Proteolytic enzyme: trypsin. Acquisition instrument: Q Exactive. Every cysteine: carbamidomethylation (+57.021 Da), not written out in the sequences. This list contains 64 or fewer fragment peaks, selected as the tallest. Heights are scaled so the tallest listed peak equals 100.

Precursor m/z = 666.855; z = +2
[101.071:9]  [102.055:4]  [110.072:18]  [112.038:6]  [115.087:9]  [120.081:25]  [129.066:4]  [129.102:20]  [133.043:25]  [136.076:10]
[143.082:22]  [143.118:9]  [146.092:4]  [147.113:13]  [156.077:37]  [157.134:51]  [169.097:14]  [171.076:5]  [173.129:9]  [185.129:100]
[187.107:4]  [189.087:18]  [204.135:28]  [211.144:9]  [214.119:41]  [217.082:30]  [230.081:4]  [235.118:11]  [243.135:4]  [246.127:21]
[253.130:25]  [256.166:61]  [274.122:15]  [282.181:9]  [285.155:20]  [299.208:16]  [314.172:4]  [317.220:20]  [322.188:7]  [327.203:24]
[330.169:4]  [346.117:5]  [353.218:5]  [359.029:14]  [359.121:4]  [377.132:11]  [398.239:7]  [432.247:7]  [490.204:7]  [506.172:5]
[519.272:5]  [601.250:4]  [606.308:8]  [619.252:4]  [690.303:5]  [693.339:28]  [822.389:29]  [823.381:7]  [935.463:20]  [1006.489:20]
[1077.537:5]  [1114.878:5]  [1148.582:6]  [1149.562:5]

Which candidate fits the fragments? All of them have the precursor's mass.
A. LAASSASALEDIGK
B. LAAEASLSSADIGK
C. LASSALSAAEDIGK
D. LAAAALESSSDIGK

It's D: LAAAALESSSDIGK. The counts of b and y ions that match are 8 for A, 8 for B, 6 for C and 16 for D.

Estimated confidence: 99%
Identified fragments: 185.129 -> b2, 256.166 -> b3, 157.134 -> a2, 214.119 -> int AAA, 217.082 -> int ES, 822.389 -> y8, 204.135 -> y2, 693.339 -> y7, 327.203 -> b4, 143.082 -> int AA, 129.102 -> y1-H2O, 317.220 -> y3, 285.155 -> int AAAA, 1006.489 -> y10, 935.463 -> y9, 189.087 -> int ES-CO, 299.208 -> y3-H2O, 147.113 -> y1, 377.132 -> int SSSD, 115.087 -> int AA-CO, 606.308 -> y6, 398.239 -> b5, 432.247 -> y4, 1148.582 -> y12, 1077.537 -> y11, 519.272 -> y5, 187.107 -> y2-NH3, 102.055 -> immonium E, 243.135 -> int LE, 330.169 -> int LES, 314.172 -> int ALE